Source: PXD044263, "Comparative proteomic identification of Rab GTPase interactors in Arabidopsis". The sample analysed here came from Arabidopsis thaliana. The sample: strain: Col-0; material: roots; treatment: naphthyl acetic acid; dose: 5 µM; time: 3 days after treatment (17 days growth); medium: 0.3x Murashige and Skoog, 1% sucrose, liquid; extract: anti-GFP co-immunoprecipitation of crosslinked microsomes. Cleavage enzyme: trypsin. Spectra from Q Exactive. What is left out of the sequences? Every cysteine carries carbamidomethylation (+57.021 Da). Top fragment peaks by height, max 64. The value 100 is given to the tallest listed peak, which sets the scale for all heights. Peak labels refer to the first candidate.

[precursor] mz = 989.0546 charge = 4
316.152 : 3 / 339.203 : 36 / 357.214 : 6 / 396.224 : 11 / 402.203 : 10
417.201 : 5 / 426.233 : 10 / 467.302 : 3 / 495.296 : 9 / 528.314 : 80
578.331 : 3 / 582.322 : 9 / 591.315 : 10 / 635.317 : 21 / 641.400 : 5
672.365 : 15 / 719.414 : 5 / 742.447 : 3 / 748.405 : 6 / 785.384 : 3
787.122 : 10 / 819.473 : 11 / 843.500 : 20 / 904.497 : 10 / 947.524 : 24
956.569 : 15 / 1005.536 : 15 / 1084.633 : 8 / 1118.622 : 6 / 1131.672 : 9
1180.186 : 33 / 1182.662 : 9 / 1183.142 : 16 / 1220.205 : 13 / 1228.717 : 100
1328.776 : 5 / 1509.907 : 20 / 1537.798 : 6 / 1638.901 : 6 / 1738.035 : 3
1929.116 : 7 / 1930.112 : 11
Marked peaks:
528.314,y5
641.400,y6 +L
742.447,y7 +T
843.500,y8 +T
956.569,y9 +I
1084.633,y10 +Q
1509.907,y14
1738.035,y16 +VE
1131.672,y21^2
1180.186,y22^2 +P
787.122,y22^3
1228.717,y23^2 +P
819.473,y23^3
1328.776,y25^2 +SL
357.214,b4
672.365,b7 +SLD
1220.205,y23-17^2
339.203,b4-18
426.233,b5-18
785.384,b8-18
316.152,internal SLD
396.224,internal PLQG
417.201,internal TSLD
495.296,internal PLQGV
582.322,internal PLQGVS
591.315,internal PPPLAD
First choice: AALTSLDMPLQGVSLPPPLADKVEPSKLQITTLPNGLK
Chance of being right: 0.90
Other contenders: none
Precursor mass error: -1.7 ppm; Intensity explained: 74%; Bonds covered: 14 of 37; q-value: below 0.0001; Precursor neutral mass: 3952.189 Da; Residues whose order the peaks leave open: A1-T4, S5-D7, M8-V13, S14-L15, P18-K22, V23-E24, P25-L28, P34-K38